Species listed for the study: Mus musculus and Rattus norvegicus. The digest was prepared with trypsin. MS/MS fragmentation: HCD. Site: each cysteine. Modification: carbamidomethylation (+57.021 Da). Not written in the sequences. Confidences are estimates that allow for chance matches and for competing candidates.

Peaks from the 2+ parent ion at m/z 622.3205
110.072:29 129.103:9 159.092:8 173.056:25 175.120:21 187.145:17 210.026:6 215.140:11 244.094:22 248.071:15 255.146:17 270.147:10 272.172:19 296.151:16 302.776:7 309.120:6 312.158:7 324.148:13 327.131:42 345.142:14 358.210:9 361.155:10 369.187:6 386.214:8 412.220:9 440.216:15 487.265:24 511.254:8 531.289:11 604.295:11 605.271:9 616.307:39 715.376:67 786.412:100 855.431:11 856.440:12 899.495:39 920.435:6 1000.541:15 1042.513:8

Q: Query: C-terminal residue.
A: Residue: arginine (R).

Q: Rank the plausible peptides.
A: DGATLAVETNPR (0.99)

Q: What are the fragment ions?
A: 173.056 b2, 175.120 y1, 187.145 int TL-28, 215.140 int TL, 244.094 b3, 255.146 y2-17, 272.172 y2, 327.131 b4-18, 345.142 b4, 369.187 y3-17, 386.214 y3, 440.216 b5-18, 487.265 y4, 511.254 b6-18, 616.307 y5, 715.376 y6, 786.412 y7, 899.495 y8, 1000.541 y9